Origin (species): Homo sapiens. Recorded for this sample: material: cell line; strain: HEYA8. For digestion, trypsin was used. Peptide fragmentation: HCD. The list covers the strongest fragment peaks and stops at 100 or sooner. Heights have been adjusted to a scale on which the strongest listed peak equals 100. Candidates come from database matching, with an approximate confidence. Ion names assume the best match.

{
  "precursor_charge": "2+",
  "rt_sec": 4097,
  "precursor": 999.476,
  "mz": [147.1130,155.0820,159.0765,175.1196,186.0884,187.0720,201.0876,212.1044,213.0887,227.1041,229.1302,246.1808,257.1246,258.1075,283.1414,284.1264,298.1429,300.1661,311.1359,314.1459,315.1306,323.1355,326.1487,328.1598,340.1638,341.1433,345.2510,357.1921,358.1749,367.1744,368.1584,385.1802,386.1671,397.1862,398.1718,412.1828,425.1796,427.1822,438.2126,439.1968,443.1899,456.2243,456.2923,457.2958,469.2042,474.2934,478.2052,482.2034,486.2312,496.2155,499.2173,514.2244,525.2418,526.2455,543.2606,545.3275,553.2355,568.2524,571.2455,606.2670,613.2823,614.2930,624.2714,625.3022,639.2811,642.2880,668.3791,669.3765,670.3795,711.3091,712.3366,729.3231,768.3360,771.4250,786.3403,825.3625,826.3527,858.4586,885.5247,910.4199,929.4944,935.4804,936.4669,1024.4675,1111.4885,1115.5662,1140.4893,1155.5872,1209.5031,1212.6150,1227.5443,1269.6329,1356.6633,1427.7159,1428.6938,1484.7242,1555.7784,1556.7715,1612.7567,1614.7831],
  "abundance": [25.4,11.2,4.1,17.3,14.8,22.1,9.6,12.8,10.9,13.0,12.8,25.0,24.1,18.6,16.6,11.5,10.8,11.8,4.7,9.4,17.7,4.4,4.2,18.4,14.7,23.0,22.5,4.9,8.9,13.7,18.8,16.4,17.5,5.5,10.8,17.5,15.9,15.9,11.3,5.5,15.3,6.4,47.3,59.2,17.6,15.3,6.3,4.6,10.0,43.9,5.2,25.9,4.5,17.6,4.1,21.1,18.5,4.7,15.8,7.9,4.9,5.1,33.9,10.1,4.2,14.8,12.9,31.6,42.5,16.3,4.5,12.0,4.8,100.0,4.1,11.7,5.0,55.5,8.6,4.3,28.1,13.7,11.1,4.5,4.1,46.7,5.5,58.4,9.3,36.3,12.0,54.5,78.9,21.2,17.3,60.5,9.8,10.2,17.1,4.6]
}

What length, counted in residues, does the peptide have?
Length: 23 residues.

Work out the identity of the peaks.
147.1130: y1
246.1808: y2
345.2510: y3
474.2934: y4
545.3275: y5
771.4250: y7
858.4586: y8
929.4944: y9
1155.5872: y11
1212.6150: y12
1269.6329: y13
1356.6633: y14
1427.7159: y15
1484.7242: y16
1555.7784: y17
1612.7567: y18
187.0720: b2
258.1075: b3
315.1306: b4
386.1671: b5
443.1899: b6
514.2244: b7
571.2455: b8
642.2880: b9
729.3231: b10
786.3403: b11
1140.4893: b15
1227.5443: b16
368.1584: b5-H2O
425.1796: b6-H2O
496.2155: b7-H2O
553.2355: b8-H2O
624.2714: b9-H2O
711.3091: b10-H2O
768.3360: b11-H2O
825.3625: b12-H2O
1209.5031: b16-H2O
159.0765: a2
358.1749: a5
486.2312: a7
614.2930: a9
155.0820: internal-GP
186.0884: internal-GAG
201.0876: internal-EA
212.1044: internal-GGP
227.1041: internal-PE
257.1246: internal-AGAG
284.1264: internal-GPE
341.1433: internal-GGPE
427.1822: internal-PEAE
1556.7715: y17 iso1

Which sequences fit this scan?
GEAGAGAGASGGPEASPEAEVVK (0.99)

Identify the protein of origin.
Protein HGH1 homolog (HGH1, Q9BTY7), residues 2 to 24.

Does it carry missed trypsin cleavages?
None present.

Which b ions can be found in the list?
b2, b3, b4, b5, b6, b7, b8, b9, b10, b11, b15 and b16.